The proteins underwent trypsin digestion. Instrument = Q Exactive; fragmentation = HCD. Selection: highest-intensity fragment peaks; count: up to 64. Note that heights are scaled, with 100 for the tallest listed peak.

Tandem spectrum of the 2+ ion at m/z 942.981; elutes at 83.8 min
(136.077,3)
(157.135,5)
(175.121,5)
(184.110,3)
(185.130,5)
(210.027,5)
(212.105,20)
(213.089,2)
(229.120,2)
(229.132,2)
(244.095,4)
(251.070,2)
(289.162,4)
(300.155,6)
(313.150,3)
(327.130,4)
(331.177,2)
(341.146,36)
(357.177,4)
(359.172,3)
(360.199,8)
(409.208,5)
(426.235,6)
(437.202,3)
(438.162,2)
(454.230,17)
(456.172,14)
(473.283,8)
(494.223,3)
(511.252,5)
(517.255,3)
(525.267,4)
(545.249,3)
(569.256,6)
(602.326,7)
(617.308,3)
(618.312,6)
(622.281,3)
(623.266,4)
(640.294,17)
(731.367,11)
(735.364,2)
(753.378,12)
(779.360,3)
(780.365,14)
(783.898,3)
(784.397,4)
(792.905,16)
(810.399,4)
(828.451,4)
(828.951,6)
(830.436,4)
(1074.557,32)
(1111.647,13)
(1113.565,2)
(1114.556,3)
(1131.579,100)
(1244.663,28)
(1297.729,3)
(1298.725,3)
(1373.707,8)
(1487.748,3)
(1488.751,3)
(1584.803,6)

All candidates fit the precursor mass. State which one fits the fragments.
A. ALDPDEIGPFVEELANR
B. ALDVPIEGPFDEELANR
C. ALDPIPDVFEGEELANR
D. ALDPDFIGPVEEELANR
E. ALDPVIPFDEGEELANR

ALDPDEIGPFVEELANR, choice A.

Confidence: 90%
Peak identities:
157.135	a2
175.121	y1
185.130	b2
213.089	DP internal
229.120	LD internal
289.162	y2
300.155	b3
360.199	y3
473.283	y4
494.223	b5-H2O
602.326	y5
623.266	b6-H2O
731.367	y6
784.397	y14-H2O++
830.436	y7
1074.557	y9
1113.565	y10-H2O
1114.556	y10-NH3
1131.579	y10
1244.663	y11
1373.707	y12